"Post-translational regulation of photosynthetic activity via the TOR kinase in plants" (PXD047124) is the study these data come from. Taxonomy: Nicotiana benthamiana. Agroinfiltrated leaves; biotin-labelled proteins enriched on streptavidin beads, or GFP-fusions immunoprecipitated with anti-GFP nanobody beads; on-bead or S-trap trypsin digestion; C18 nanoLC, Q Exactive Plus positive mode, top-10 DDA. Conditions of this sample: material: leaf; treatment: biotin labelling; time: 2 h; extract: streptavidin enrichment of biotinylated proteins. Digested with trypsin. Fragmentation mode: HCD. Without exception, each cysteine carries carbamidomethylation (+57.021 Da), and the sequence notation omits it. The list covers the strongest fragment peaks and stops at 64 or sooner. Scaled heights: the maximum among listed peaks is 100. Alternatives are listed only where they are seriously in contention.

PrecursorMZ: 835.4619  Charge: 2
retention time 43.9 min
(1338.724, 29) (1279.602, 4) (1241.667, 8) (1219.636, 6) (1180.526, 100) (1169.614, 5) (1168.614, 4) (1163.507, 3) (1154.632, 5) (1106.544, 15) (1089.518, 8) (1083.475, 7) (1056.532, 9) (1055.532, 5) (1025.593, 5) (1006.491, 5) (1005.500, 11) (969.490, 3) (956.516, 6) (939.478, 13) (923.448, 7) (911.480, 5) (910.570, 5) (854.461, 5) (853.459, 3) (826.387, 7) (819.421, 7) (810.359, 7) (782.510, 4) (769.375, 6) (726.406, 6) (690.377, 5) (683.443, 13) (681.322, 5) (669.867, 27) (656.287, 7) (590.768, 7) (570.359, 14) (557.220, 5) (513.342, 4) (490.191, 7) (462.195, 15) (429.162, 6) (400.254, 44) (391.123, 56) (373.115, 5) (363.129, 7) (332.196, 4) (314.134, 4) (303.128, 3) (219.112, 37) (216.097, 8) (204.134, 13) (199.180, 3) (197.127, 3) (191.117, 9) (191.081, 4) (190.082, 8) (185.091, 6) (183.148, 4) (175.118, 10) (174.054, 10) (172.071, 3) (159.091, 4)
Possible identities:
* FALPSEDQVLGLPVGK - near certain
Modified residues: none | Elemental formula: C77H124N18O23 | Theoretical neutral mass: 1668.9087 Da | Precursor mass error: +0.3 ppm | Intensity explained: 37% | Backbone bonds with an ion: 12 of 15 | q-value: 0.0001 | Measured neutral mass: 1668.909 Da
Assigned peaks:
(1338.724, 29) [y13] (1279.602, 4) [?] (1241.667, 8) [y12] (1219.636, 6) [?] (1180.526, 100) [?] (1169.614, 5) [?] (1168.614, 4) [?] (1163.507, 3) [?] (1154.632, 5) [y11] (1106.544, 15) [?] (1089.518, 8) [?] (1083.475, 7) [?] (1056.532, 9) [?] (1055.532, 5) [?] (1025.593, 5) [y10] (1006.491, 5) [?] (1005.500, 11) [?] (969.490, 3) [?] (956.516, 6) [?] (939.478, 13) [?] (923.448, 7) [?] (911.480, 5) [?] (910.570, 5) [y9] (854.461, 5) [?] (853.459, 3) [?] (826.387, 7) [?] (819.421, 7) [?] (810.359, 7) [?] (782.510, 4) [y8] (769.375, 6) [?] (726.406, 6) [y14++] (690.377, 5) [?] (683.443, 13) [y7] (681.322, 5) [?] (669.867, 27) [y13++] (656.287, 7) [int PSEDQV] (590.768, 7) [?] (570.359, 14) [y6] (557.220, 5) [int PSEDQ] (513.342, 4) [y5] (490.191, 7) [?] (462.195, 15) [?] (429.162, 6) [int PSED] (400.254, 44) [y4] (391.123, 56) [?] (373.115, 5) [?] (363.129, 7) [?] (332.196, 4) [b3] (314.134, 4) [int PSE] (303.128, 3) [?] (219.112, 37) [b2] (216.097, 8) [?] (204.134, 13) [y2] (199.180, 3) [?] (197.127, 3) [?] (191.117, 9) [a2] (191.081, 4) [?] (190.082, 8) [?] (185.091, 6) [?] (183.148, 4) [?] (175.118, 10) [?] (174.054, 10) [?] (172.071, 3) [?] (159.091, 4) [?]
Likely also present: TNSFLTWESLESVR [z=2] - y1 175.12, b2 216.10, b3 303.13, y6 690.38, y7 819.42, y8 1005.50, y9 1106.54, y10 1219.64